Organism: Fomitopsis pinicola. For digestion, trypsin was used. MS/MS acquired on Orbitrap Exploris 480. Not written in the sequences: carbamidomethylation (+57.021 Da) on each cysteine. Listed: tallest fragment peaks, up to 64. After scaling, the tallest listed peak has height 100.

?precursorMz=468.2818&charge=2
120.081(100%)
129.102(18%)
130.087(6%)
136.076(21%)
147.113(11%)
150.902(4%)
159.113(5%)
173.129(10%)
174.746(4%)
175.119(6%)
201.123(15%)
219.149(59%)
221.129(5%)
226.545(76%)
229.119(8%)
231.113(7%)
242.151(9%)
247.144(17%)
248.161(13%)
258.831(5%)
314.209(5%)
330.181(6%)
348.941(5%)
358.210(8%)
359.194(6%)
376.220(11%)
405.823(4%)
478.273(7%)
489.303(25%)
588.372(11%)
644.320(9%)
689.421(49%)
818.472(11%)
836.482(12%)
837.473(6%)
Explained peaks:
147.113: y1 +K
248.161: y2 +T
376.220: y3 +Q
489.303: y4 +L
588.372: y5 +V
689.421: y6 +T
836.482: y7 +F
247.144: b2 +VF
129.102: y1-H2O
130.087: y1-NH3
358.210: y3-H2O
359.194: y3-NH3
818.472: y7-H2O
330.181: b3-H2O
219.149: a2
173.129: TV-CO internal
201.123: TV internal
242.151: LQ internal
314.209: TVL internal
120.081: immonium F
Suggested sequence: VFTVLQTK
Conf.: 0.99
Elemental formula: C44H74N10O12 | Monoisotopic mass: 934.5488 Da | Share of listed intensity explained: 70% | Neutral mass: 934.549 Da | Order taken from the database: none